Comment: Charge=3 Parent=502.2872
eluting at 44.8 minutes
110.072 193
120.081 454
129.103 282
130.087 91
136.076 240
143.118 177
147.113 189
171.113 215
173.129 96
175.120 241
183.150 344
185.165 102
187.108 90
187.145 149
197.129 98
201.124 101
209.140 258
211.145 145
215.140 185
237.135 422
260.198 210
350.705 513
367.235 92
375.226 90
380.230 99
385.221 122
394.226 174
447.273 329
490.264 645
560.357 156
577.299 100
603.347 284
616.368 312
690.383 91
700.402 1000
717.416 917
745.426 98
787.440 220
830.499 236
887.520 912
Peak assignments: 175.120 -> y1; 490.264 -> y4; 603.347 -> y5; 700.402 -> y6; 350.705 -> y6++; 787.440 -> y7; 237.135 -> b2; 447.273 -> b4; 560.357 -> b5; 385.221 -> y3-H2O; 209.140 -> a2; 143.118 -> int(LG-CO); 171.113 -> int(LG); 173.129 -> int(IS-CO); 183.150 -> int(PI-CO); 197.129 -> int(VP); 201.124 -> int(IS); 211.145 -> int(PI); 110.072 -> H immonium
Suggested sequence: HVPILGTSPISIDR - firm
Bond coverage: 8 of 13 | Observed mass: 1503.840 Da

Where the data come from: Digested with trypsin. For these measurements the instrument was Orbitrap Fusion Lumos and fragmentation was done by HCD.